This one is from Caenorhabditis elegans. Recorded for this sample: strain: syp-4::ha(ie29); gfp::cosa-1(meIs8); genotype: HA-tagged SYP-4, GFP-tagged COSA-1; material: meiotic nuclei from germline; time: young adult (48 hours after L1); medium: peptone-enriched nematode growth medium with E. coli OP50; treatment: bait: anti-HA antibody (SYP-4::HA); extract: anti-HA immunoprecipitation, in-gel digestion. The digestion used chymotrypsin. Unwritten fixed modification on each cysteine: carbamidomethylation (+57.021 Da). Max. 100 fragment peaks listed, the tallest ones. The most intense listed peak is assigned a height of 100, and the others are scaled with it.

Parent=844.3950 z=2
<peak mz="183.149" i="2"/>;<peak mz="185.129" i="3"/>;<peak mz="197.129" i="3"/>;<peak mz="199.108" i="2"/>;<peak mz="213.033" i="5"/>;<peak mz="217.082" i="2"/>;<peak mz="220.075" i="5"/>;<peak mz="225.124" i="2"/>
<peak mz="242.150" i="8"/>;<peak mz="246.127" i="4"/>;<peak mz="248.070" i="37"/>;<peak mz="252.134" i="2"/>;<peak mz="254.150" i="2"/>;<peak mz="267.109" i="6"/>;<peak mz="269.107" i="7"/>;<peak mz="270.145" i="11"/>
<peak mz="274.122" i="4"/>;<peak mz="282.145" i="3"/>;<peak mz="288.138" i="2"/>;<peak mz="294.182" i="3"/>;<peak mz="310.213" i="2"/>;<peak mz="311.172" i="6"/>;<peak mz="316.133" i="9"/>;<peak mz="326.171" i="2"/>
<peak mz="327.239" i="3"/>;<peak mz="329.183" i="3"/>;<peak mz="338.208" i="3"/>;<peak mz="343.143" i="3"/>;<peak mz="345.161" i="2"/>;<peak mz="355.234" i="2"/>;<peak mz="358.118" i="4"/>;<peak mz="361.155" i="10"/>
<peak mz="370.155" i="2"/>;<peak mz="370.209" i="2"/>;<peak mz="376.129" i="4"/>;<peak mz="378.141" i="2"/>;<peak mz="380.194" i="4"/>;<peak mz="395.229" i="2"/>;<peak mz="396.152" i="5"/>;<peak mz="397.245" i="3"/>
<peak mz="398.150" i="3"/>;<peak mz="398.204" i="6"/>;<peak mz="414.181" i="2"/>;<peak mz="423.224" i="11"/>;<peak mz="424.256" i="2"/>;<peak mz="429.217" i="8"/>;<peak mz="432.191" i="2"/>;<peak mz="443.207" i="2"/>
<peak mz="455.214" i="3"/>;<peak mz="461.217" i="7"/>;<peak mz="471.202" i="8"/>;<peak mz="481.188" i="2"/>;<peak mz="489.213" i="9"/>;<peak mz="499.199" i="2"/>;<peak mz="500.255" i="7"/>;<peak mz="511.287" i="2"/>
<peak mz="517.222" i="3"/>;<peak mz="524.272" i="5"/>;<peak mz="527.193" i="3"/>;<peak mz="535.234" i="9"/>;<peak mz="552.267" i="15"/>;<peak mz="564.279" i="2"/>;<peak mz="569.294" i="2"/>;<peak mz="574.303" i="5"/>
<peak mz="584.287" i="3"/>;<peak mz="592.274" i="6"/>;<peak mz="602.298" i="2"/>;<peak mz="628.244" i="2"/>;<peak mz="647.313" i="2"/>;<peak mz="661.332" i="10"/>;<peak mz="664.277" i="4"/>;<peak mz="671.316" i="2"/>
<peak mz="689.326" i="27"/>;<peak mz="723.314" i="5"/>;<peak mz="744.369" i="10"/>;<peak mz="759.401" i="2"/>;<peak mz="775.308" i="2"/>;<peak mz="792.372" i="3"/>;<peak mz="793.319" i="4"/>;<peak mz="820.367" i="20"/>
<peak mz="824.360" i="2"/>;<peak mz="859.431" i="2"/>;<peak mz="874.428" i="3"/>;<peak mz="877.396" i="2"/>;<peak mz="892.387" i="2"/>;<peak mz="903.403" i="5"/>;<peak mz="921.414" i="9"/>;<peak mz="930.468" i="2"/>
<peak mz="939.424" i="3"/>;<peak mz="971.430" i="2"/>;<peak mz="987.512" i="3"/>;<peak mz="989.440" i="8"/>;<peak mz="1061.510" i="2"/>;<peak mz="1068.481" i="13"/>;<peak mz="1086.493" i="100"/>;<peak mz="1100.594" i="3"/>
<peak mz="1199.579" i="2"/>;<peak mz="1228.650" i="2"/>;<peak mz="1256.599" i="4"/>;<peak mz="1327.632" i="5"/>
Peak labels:
  535.234 y4
  664.277 y5
  793.319 y6
  892.387 y7
  989.440 y8
  1086.493 y9
  1199.579 y10
  1256.599 y11
  1327.632 y12
  248.070 b2
  361.155 b3
  432.191 b4
  489.213 b5
  602.298 b6
  517.222 y4-18
  775.308 y6-18
  971.430 y8-18
  1068.481 y9-18
  343.143 b3-18
  414.181 b4-18
  471.202 b5-18
  584.287 b6-18
  220.075 a2
  461.217 a5
  574.303 a6
  185.129 internal IA
  197.129 internal PV
  242.150 internal IAG
  246.127 internal CI-28
  267.109 internal EH
  269.107 internal HM
  274.122 internal CI
  294.182 internal PPV
  326.171 internal PVE
  345.161 internal CIA
  355.234 internal IAGL
  370.155 internal HMT
  378.141 internal EEH-18
  396.152 internal EEH
  398.150 internal EHM
  423.224 internal PPVE
  455.214 internal PVEE
  499.199 internal EHMT
  527.193 internal EEHM
  552.267 internal PPVEE
  592.274 internal PVEEH
  689.326 internal PPVEEH
  723.314 internal PVEEHM
Candidates:
* SCIAGLPPVEEHMTF (0.99)
Modifications: only the fixed ones; Theoretical neutral mass: 1686.7746 Da; Precursor mass error: +0.5 ppm; Intensity explained: 66%; Bonds covered: 10 of 14; Protein: Probable methylcrotonoyl-CoA carboxylase beta chain, mitochondrial (mccc-2, P34385); Position in protein: 334-348; Organism: Caenorhabditis elegans; Precursor neutral mass: 1686.775 Da